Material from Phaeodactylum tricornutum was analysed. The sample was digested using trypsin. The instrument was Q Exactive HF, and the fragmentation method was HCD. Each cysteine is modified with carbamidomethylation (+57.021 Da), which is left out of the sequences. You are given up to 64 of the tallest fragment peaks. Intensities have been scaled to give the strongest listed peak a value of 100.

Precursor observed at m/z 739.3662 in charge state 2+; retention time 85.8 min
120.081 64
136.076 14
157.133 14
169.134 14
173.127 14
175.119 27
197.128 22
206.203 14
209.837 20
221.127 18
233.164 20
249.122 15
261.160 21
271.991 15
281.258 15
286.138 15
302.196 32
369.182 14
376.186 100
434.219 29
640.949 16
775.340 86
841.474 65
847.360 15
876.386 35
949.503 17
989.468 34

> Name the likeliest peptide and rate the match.
- IFDILTPEDVCR 90%

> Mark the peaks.
120.08 imm. F, 175.12 y1+, 233.16 a2+, 261.16 b2+, 376.19 b3+, 434.22 y3+, 775.34 y6+, 876.39 y7+, 989.47 y8+

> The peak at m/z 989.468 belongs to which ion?
m/z 989.468 represents y8+, namely the last 8 residues (LTPEDVCR), charge 1+.

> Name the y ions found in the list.
y1, y3, y6, y7 and y8.